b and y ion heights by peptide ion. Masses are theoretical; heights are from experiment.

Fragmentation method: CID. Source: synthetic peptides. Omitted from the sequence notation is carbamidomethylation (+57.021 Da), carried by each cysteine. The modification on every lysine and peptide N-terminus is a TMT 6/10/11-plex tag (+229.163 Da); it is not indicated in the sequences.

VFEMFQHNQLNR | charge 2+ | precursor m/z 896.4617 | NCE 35
289.162 [6] "y2"
329.239 [41] "b1"
391.207 [1] "y6^2+"
402.246 [8] "y3"
476.307 [31] "b2"
528.770 [1] "y8^2+"
530.305 [9] "y4"
574.792 [13] "b7^2+"
594.291 [3] "y9^2+"
605.350 [93] "b3"
631.813 [32] "b8^2+"
644.347 [42] "y5"
658.812 [1] "y10^2+"
695.842 [25] "b9^2+"
732.346 [15] "y11^2+"
736.390 [55] "b4"
752.384 [19] "b10^2+"
781.406 [70] "y6"
809.406 [23] "b11^2+"
883.459 [32] "b5"
909.465 [33] "y7"
1011.517 [70] "b6"
1056.533 [54] "y8"
1148.576 [30] "b7"
1187.574 [81] "y9"
1262.619 [18] "b8"
1316.616 [35] "y10"
1390.677 [11] "b9"
1463.685 [100] "y11"
1503.762 [7] "b10"
1617.805 [26] "b11"

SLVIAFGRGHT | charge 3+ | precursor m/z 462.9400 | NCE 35
257.124 [1] "y2"
264.138 [4] "y5^2+"
314.146 [2] "y3"
337.672 [17] "y6^2+"
373.191 [18] "y7^2+"
429.733 [89] "y8^2+"
430.286 [25] "b2"
470.247 [2] "y4"
527.268 [41] "y5"
529.355 [100] "b3"
535.809 [3] "y10^2+"
537.337 [7] "b8^2+"
565.848 [14] "b9^2+"
634.377 [78] "b10^2+"
642.439 [58] "b4"
674.337 [44] "y6"
713.476 [33] "b5"
745.374 [34] "y7"
858.458 [3] "y8"

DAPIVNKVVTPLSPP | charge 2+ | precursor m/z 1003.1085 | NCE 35
345.197 [2] "b1"
416.234 [2] "b2"
510.292 [2] "y5"
598.874 [2] "b7^2+"
626.371 [1] "b4"
648.408 [4] "b8^2+"
697.942 [12] "b9^2+"
725.440 [2] "b5"
748.466 [29] "b10^2+"
796.992 [2] "b11^2+"
839.482 [5] "b6"
853.534 [26] "b12^2+"
897.050 [100] "b13^2+"
945.577 [4] "b14^2+"
1295.809 [2] "b8"
1394.877 [5] "b9"
1495.925 [7] "b10"
1589.983 [1] "y13"
1793.094 [4] "b13"

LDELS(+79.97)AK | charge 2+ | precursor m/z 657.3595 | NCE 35
343.254 [13] "b1"
376.276 [35] "y1"
428.723 [2] "y5^2+"
447.313 [100] "y2"
458.281 [62] "b2"
486.236 [4] "y6^2+"
587.324 [32] "b3"
614.311 [16] "y3"
700.408 [17] "b4"
727.395 [6] "y4"
856.438 [6] "y5"
867.406 [1] "b5"
938.443 [2] "b6"
971.465 [14] "y6"

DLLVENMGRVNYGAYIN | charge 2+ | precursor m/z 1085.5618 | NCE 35
345.197 [11] "b1"
458.281 [10] "b2"
563.786 [2] "y10^2+"
571.365 [17] "b3"
629.306 [4] "y11^2+"
670.434 [13] "b4"
678.879 [2] "b10^2+"
735.900 [11] "b11^2+"
799.476 [16] "b5"
800.383 [4] "y14^2+"
817.432 [18] "b12^2+"
845.943 [21] "b13^2+"
881.461 [64] "b14^2+"
913.441 [15] "y8"
962.993 [100] "b15^2+"
1019.535 [35] "b16^2+"
1044.560 [11] "b7"
1069.542 [3] "y9"
1101.581 [2] "b8"
1126.564 [6] "y10"
1257.604 [9] "y11"
1356.751 [9] "b10"
1371.647 [8] "y12"
1470.794 [7] "b11"
1500.690 [8] "y13"
1599.758 [6] "y14"
1633.857 [4] "b12"
1690.878 [1] "b13"
1712.842 [3] "y15"
1761.916 [3] "b14"
1825.927 [5] "y16"
1924.979 [2] "b15"

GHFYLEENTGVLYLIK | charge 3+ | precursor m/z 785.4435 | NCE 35
376.276 [30] "y1"
424.251 [1] "b2"
488.758 [4] "b6^2+"
489.360 [48] "y2"
553.279 [3] "b7^2+"
571.319 [2] "b3"
602.444 [30] "y3"
610.301 [6] "b8^2+"
660.825 [8] "b9^2+"
689.335 [17] "b10^2+"
689.911 [20] "y10^2+"
734.382 [4] "b4"
738.870 [37] "b11^2+"
754.432 [2] "y11^2+"
765.507 [48] "y4"
795.412 [45] "b12^2+"
847.466 [3] "b5"
876.943 [85] "b13^2+"
878.591 [30] "y5"
933.485 [100] "b14^2+"
976.509 [6] "b6"
977.660 [4] "y6"
990.027 [58] "b15^2+"
1034.681 [5] "y7"
1105.552 [3] "b7"
1219.594 [1] "b8"
1476.732 [1] "b11"

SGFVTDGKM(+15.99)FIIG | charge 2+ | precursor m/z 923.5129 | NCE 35
317.202 [3] "b1"
374.224 [2] "b2"
521.292 [11] "b3"
620.361 [11] "b4"
625.861 [11] "b8^2+"
699.379 [10] "b9^2+"
721.408 [6] "b5"
765.415 [1] "y12^2+"
772.913 [34] "b10^2+"
829.455 [96] "b11^2+"
836.435 [100] "b6"
885.997 [78] "b12^2+"
893.457 [11] "b7"
1010.591 [46] "y7"
1125.618 [4] "y8"
1226.665 [8] "y9"
1250.714 [2] "b8"
1325.734 [3] "y10"
1472.802 [1] "y11"
1529.823 [1] "y12"